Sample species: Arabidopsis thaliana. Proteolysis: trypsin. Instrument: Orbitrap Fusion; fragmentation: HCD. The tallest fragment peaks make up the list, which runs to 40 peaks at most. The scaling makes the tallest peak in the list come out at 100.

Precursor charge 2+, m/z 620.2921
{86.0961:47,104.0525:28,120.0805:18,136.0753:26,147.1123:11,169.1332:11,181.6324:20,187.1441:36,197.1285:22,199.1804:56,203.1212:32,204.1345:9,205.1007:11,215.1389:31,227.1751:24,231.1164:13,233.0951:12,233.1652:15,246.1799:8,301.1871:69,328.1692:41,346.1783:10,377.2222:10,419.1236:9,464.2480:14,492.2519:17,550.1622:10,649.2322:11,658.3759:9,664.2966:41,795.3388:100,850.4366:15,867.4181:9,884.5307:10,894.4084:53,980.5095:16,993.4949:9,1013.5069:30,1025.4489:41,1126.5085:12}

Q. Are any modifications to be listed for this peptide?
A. No modifications to list.

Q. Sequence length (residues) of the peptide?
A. 11 residues.

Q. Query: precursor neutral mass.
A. 1238.570 Da; that is (m/z − 1.00728) times 2.

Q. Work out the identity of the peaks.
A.
y1 147.1123
y2 246.1799
y3 377.2222
y4 492.2519
y6 664.2966
y7 795.3388
y8 894.4084
y9 1025.4489
y10 1126.5085
b2 215.1389
b3 346.1783
b2-H2O 197.1285
b3-H2O 328.1692
a2 187.1441
int(MV-CO) 203.1212
int(TM-CO) 205.1007
int(MV) 231.1164
int(TM) 233.0951
int(MGDD) 419.1236
imm(L/I) 86.0961
imm(M) 104.0525

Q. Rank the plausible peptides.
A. LTMVMGDDMVK
How sure: 0.99

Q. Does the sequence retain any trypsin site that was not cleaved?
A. There are none.

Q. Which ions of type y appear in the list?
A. y1, y2, y3, y4, y6, y7, y8, y9 and y10.

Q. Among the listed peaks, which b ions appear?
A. b2 and b3.

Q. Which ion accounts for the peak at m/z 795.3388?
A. m/z 795.3388: y7, the last 7 residues (MGDDMVK), charge 1+.